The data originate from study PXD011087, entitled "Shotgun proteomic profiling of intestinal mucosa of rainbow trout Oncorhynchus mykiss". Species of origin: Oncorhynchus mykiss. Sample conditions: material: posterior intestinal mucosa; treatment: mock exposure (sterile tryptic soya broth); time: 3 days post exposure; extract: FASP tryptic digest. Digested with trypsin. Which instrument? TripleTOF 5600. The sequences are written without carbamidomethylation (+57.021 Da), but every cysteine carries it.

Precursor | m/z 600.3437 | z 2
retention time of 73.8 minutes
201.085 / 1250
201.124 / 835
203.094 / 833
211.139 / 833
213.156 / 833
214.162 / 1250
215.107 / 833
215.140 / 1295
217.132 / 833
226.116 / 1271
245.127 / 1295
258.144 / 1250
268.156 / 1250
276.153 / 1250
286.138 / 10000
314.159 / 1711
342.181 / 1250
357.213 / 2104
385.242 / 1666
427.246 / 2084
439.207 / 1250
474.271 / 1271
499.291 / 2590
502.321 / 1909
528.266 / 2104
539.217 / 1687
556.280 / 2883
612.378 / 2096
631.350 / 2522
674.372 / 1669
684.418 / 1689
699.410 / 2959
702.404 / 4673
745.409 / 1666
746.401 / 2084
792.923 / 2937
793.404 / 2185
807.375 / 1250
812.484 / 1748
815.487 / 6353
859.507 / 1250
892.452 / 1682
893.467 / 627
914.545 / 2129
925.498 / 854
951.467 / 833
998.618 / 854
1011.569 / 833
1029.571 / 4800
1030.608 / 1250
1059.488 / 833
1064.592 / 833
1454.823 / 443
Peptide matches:
#1 AVDVIAELLEK | good, 90%
Mass error: -6.7 ppm
Intensity explained: 34%
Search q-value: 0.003
Order taken from the database: A1-V2, A6-E7, E10-K11
What each peak is: 258.144 = a3, 276.153 = y2, 286.138 = b3, 502.321 = y4, 702.404 = y6, 815.487 = y7, 914.545 = y8, 1011.569 = y9-H2O, 1029.571 = y9